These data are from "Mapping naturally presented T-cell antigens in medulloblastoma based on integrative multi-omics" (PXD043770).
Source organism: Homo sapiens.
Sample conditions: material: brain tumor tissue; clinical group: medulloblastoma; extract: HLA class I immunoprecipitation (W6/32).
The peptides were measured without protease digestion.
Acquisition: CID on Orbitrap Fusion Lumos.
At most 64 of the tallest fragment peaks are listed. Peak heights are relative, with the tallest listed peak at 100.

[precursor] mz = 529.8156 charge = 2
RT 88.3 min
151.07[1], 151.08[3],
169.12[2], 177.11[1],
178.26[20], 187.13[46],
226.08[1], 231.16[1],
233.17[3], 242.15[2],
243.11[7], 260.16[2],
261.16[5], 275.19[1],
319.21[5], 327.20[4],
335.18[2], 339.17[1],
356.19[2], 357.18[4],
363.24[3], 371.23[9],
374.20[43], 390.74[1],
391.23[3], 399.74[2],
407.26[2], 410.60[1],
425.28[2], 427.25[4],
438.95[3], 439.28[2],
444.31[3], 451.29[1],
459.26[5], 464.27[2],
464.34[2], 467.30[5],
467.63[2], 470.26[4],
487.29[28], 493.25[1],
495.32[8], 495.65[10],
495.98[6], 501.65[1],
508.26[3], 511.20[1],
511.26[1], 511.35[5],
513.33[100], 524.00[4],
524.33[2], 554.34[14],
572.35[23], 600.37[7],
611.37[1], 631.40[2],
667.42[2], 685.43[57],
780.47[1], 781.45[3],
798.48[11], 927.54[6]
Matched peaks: 260.16 (y2 +QL) | 374.20 (y3 +N) | 487.29 (y4 +L) | 600.37 (y5 +I) | 798.48 (y7 +PT) | 261.16 (b2 +FL) | 459.26 (b4 +PT) | 572.35 (b5 +I) | 685.43 (b6 +L) | 927.54 (b8 +NQ) | 242.15 (y2-H2O) | 356.19 (y3-H2O) | 357.18 (y3-NH3) | 470.26 (y4-NH3) | 780.47 (y7-H2O) | 554.34 (b5-H2O) | 667.42 (b6-H2O) | 233.17 (a2) | 243.11 (internal NQ) | 425.28 (internal LPTI)
Candidate: FLPTILNQL
ID confidence: very strong, 99%
Mods: none
Molecular formula: C51H83N11O13
Calculated monoisotopic mass: 1057.6172 Da
Precursor mass error: -0.5 ppm
Explained intensity: 44%
Cleavages seen: 6 of 8
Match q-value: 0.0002
Taxon: Homo sapiens
Measured neutral mass: 1057.617 Da
Order not fixed by the main ion series: F1-L2, P3-T4